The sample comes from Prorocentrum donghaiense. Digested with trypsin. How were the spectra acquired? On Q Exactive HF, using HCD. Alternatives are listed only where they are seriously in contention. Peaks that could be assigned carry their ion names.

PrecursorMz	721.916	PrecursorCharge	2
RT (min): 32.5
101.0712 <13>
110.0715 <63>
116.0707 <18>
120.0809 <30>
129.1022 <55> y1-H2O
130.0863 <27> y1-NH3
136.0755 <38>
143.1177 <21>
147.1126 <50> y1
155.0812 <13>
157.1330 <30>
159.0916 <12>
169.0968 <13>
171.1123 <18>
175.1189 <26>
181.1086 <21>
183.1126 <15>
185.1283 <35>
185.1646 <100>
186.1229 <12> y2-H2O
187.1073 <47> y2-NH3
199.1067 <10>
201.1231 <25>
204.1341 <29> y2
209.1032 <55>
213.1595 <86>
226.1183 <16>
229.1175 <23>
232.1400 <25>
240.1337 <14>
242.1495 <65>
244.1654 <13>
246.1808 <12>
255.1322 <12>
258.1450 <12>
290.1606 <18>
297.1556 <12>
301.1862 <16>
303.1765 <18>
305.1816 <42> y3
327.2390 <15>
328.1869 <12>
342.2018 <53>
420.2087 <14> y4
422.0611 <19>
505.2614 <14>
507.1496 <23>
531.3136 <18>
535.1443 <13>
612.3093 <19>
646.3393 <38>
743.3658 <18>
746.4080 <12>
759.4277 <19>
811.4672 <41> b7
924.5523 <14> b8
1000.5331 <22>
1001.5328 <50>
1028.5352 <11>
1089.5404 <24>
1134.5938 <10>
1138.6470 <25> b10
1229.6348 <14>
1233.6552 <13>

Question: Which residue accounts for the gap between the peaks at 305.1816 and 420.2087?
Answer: Gap of 115.0271 observed, consistent with residue mass 115.0269 for aspartate (D).

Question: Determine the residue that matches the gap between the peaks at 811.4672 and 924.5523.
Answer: The residue matching the gap of 113.0851 is leucine or isoleucine (L/I), residue mass 113.0841.

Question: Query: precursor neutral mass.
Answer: 1441.817 Da, which is the difference m/z − 1.00728 multiplied by 2.

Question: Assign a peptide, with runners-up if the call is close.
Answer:
1. RVIVVEDIVDTGK (prob. 99%)

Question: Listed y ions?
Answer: y1, y2, y3 and y4.